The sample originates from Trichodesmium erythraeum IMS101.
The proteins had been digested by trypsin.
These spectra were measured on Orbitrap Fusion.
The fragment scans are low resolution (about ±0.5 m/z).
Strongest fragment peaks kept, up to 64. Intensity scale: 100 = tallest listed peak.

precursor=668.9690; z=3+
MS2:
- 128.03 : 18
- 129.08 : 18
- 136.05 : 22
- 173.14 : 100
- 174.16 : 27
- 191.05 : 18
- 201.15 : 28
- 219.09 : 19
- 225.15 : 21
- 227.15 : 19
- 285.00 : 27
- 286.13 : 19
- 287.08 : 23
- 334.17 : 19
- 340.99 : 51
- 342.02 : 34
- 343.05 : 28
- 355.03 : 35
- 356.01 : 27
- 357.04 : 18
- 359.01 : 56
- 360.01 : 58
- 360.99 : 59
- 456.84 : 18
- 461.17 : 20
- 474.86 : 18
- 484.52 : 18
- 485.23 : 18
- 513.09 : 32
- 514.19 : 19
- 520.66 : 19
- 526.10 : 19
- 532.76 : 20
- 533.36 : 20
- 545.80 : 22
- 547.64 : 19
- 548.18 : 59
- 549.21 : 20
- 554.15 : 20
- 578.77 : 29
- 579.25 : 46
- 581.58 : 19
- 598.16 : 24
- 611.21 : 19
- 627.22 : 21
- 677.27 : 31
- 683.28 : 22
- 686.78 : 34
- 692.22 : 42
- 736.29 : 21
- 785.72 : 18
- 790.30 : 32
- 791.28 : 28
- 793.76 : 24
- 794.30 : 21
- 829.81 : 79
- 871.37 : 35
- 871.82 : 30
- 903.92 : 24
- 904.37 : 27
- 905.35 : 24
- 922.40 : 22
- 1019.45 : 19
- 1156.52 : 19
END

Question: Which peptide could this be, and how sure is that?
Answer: SIM[+15.9949]ADVTDHDNLESGTQR, probability 0.99

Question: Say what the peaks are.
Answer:
* 461.17 = y4
* 548.18 = y5
* 677.27 = y6
* 790.30 = y7
* 904.37 = y8
* 1019.45 = y9
* 1156.52 = y10
* 579.25 = y10^2+
* 686.78 = y12^2+
* 736.29 = y13^2+
* 793.76 = y14^2+
* 829.81 = y15^2+
* 201.15 = b2
* 627.22 = y11-H2O^2+
* 173.14 = a2
* 549.21 = y5 M+1

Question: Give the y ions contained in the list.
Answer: y4, y5, y6, y7, y8, y9, y10, y12, y13, y14 and y15.

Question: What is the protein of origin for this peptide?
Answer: Sodium:galactoside symporter family protein (Tery_2105, Q113I3), residues 334 to 351.

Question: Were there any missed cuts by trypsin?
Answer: There are none.